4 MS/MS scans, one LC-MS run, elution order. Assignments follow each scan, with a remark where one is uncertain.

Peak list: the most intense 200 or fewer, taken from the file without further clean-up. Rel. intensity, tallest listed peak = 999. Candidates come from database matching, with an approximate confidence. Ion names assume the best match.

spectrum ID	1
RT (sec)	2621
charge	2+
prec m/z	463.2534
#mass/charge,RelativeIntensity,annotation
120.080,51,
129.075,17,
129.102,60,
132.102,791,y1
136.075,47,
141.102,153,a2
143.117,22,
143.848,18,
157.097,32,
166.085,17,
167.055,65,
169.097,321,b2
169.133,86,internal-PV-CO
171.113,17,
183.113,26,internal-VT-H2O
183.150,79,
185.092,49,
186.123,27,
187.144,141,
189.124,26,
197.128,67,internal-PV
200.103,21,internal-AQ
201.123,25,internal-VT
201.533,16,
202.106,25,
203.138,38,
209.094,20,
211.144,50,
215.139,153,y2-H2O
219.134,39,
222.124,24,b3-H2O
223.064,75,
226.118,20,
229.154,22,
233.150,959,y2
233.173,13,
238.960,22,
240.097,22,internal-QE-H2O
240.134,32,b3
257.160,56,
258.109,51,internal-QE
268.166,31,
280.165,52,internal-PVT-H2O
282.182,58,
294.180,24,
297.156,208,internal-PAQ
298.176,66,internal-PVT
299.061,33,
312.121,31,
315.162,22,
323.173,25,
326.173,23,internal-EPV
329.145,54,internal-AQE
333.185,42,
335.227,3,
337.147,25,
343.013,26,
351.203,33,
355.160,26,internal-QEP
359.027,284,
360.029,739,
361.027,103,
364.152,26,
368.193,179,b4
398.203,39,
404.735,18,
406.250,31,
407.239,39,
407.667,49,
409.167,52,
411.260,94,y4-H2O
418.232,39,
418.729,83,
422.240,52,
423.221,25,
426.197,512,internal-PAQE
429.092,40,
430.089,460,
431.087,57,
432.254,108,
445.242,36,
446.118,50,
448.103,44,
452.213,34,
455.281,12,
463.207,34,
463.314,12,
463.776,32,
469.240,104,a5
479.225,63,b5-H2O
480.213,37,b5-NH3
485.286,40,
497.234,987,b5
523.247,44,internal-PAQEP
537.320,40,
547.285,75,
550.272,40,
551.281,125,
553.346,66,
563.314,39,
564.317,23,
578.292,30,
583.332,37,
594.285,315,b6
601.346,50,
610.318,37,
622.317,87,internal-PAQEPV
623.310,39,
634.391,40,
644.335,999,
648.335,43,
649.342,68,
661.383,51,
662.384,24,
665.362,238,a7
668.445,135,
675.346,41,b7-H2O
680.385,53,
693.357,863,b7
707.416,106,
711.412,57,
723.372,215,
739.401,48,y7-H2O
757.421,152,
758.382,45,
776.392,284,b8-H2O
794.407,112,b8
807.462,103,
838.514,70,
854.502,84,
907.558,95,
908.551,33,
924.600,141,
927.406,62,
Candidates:
- APAQEPVTL - 98%
Modified residues: none
Calculated monoisotopic mass: 924.4916 Da
Precursor error: +0.6 ppm
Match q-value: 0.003
Measured neutral mass: 924.492 Da

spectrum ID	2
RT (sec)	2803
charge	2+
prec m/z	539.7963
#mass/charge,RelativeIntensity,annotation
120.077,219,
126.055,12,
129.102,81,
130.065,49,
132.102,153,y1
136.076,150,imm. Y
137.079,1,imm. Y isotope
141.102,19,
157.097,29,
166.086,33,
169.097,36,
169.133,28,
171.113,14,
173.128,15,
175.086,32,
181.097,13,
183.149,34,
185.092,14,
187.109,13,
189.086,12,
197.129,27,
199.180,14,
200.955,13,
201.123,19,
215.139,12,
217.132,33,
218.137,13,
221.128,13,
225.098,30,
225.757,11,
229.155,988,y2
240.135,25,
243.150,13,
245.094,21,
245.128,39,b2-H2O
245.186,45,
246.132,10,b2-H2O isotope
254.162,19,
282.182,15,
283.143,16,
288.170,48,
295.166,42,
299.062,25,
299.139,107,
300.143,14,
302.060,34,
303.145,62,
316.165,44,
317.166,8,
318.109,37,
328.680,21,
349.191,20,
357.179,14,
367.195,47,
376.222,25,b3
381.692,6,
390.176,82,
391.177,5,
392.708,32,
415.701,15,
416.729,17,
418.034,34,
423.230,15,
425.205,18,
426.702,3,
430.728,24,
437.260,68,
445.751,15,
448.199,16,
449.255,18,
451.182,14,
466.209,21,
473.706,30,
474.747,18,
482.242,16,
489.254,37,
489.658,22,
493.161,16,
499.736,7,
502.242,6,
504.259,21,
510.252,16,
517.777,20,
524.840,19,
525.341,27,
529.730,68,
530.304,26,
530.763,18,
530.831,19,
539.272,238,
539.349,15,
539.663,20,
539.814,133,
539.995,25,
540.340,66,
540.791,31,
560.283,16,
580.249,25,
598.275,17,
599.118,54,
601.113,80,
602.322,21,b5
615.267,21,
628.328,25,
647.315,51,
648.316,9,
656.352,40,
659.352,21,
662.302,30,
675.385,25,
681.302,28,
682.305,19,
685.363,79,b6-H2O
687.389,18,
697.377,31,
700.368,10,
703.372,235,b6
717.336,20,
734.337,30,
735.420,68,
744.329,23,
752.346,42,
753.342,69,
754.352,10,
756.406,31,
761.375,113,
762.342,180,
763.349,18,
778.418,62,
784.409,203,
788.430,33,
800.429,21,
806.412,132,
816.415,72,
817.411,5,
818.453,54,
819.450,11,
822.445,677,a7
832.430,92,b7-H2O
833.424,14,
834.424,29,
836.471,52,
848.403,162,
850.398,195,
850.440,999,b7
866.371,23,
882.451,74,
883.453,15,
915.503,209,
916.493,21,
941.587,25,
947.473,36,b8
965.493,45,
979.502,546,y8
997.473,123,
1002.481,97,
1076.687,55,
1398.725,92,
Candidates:
- VYLEPTFPL - 75%
- another sequence or form - 25%
Measured neutral mass: 1077.578 Da

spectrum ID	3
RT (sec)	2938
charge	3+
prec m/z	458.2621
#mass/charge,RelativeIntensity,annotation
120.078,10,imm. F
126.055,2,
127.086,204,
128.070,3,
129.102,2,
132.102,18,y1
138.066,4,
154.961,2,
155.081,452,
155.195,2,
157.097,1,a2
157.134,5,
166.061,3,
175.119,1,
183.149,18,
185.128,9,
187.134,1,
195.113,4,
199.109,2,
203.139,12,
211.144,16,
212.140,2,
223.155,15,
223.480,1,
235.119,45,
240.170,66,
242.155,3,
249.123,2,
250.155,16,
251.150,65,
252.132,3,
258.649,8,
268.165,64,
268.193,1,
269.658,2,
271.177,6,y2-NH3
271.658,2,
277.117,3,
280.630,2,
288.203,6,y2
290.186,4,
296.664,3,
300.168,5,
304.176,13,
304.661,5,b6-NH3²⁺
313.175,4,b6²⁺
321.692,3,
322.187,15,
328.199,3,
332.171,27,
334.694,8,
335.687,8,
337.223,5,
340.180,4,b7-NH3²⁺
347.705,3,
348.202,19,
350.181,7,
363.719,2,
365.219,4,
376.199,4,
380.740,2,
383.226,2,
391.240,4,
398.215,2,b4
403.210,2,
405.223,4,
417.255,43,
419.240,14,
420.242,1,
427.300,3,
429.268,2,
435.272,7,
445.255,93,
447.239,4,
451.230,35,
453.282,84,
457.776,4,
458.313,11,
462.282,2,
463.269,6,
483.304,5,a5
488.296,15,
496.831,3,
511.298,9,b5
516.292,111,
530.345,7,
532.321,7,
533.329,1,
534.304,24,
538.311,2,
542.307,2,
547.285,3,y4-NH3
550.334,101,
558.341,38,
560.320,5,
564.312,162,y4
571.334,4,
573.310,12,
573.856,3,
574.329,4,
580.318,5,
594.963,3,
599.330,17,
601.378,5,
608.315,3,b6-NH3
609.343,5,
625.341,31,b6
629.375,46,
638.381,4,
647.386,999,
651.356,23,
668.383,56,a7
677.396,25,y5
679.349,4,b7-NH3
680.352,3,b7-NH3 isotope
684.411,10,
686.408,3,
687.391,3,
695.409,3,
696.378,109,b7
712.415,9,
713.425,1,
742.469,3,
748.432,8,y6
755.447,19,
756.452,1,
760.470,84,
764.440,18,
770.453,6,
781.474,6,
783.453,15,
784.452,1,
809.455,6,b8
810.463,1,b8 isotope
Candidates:
- SPRGINAIFERL - 90%
Modified residues: none
Calculated monoisotopic mass: 1371.7623 Da
Precursor error: +1.6 ppm
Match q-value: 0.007
Measured neutral mass: 1371.764 Da
Likely also present: GPLPPHLAL, 2+, precursor 457.78. Ions: 155.08: b2, 203.14: y2, 268.17: b3, 365.22: b4, 453.28: y4, 550.33: y5, 599.33: b6, 647.39: y6, 712.42: b7, 760.47: y7, 783.45: b8

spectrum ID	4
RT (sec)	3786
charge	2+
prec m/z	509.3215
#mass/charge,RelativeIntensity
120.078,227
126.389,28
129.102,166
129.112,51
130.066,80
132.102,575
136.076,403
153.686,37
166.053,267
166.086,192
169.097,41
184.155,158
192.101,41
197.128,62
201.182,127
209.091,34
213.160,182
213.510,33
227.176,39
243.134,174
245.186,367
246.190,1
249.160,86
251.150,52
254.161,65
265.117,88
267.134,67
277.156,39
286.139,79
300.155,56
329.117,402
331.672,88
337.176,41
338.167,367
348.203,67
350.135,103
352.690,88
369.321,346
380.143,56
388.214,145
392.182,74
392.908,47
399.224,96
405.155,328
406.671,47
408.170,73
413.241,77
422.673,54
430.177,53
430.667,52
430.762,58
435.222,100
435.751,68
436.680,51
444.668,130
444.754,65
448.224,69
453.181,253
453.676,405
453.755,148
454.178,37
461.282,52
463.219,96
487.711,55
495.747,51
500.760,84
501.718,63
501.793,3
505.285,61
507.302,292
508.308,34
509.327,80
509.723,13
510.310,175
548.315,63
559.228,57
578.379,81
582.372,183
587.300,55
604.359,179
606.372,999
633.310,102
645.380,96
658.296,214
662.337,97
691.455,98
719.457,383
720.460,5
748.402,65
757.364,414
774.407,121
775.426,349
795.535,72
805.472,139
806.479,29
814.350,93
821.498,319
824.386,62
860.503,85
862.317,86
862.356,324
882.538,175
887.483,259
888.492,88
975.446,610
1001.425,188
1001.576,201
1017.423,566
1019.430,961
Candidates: none found
Measured neutral mass: 1016.628 Da

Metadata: The sample was sourced from Homo sapiens. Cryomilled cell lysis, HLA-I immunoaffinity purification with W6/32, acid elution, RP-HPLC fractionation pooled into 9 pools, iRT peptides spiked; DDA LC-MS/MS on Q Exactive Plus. Recorded for this sample: strain: C1R.B*07:02; material: B-lymphoblastoid cells; genotype: transfected with HLA-B*07:02; treatment: uninfected; extract: HLA class I peptides immunopurified with W6/32 antibody; fraction: pool 3. The peptides under study were measured in the absence of a protease digestion step.